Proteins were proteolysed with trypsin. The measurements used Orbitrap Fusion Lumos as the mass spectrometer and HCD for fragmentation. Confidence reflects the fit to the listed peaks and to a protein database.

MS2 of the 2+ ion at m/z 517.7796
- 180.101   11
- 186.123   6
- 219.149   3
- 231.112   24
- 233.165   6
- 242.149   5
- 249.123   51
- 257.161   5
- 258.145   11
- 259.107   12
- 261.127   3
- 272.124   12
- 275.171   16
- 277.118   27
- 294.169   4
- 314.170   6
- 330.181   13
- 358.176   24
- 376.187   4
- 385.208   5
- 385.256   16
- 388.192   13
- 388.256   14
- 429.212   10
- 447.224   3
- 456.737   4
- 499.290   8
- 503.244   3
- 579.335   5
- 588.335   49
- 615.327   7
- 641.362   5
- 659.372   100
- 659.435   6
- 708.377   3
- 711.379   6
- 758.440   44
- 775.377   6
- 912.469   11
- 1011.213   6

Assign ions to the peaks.
659.372 y6, 249.123 a2, 588.335 y5, 758.440 y7, 277.118 b2, 358.176 b3-H2O, 275.171 y2, 388.256 y3, 272.124 internal AAE, 259.107 b2-H2O, 258.145 y2-NH3, 429.212 b4-H2O, 499.290 y4-H2O, 314.170 internal AEL, 385.208 internal AAEL, 242.149 internal LQ, 257.161 y2-H2O, 641.362 y6-H2O, 376.187 b3, 447.224 b4

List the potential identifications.
EFVAAELQK (99%)
Likely co-fragmented peptide: IM[+15.9949]TDYGFEGHPLR (3+, m/z 517.91): 261.127 b2, 385.256 y3, 579.335 y5, 708.377 y6, 912.469 y8